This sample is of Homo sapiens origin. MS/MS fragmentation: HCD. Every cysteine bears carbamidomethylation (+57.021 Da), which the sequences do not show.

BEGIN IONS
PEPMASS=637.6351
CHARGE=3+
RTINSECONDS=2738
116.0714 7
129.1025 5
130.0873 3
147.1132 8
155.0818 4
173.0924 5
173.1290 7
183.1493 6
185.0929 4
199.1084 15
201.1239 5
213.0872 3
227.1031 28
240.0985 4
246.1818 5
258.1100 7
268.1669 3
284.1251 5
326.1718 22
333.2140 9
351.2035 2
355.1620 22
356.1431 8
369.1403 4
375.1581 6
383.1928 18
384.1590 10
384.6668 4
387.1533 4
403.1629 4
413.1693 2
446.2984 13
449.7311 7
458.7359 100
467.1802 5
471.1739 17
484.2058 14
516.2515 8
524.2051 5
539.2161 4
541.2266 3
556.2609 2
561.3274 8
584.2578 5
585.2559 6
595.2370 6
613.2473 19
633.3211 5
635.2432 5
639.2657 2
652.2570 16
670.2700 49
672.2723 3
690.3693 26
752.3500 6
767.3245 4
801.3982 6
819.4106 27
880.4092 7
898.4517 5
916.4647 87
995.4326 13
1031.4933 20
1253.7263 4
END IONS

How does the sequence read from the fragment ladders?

A precursor at m/z 637.6351 with charge 3+ means a neutral mass of 1909.883 Da.

y ions: C-terminus first, starting mass water plus a proton (19.018):
y1 147.1132: +128.0954 = K
y2 246.1818: +99.0686 = V
y3 333.2140: +87.0322 = S
y4 446.2984: +113.0844 = L/I
y5 561.3274: +115.0290 = D
y6 690.3693: +129.0419 = E
y7 819.4106: +129.0413 = E
y8 916.4647: +97.0541 = P
y9 1031.4933: +115.0286 = D
Last y ion to MH+: 879.40 = a gap, left open

b ladder (N-terminus first), start = proton (1.007):
b2 227.1031: +226.0958 = maybe E + P; order not shown
b3 355.1620: +128.0589 = Q
b4 484.2058: +129.0438 = E
b5 613.2473: +129.0415 = E
b6 670.2700: +57.0227 = G
b7 767.3245: +97.0545 = P
b8 880.4092: +113.0847 = L/I
b9 995.4326: +115.0234 = D

Putting the steps together: [gap 226.0958]QEEGPLDPEEDLSVK. This is not a full sequence. I and L are not distinguished.

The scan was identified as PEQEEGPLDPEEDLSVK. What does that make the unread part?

226.0958 Da is PE, whose residues add up to 226.095.
Peptide mass: 1909.879 Da (calculated).

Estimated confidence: 99%
Identified fragments:
458.7359  y8++
916.4647  y8
670.2700  b6
227.1031  b2
819.4106  y7
690.3693  y6
355.1620  b3
326.1718  int PLD
1031.4933  y9
613.2473  b5
383.1928  int GPLD
471.1739  int DPEE
652.2570  b6-H2O
199.1084  a2
484.2058  b4
995.4326  b9
446.2984  y4
333.2140  y3
147.1132  y1
561.3274  y5
356.1431  int PEE
516.2515  y9++
880.4092  b8
449.7311  y8-H2O++
258.1100  int EQ
173.1290  int LS-CO
595.2370  b5-H2O
585.2559  a5
801.3982  y7-H2O
284.1251  int EGP
201.1239  int LS
129.1025  y1-H2O
246.1818  y2
584.2578  int PEEDL
467.1802  b4-NH3
898.4517  y8-H2O
240.0985  int EQ-H2O
185.0929  int DP-CO
155.0818  int GP
387.1533  int EQE
369.1403  int EQE-H2O
767.3245  b7
268.1669  int GPL
213.0872  int DP
130.0873  y1-NH3
413.1693  int EEGP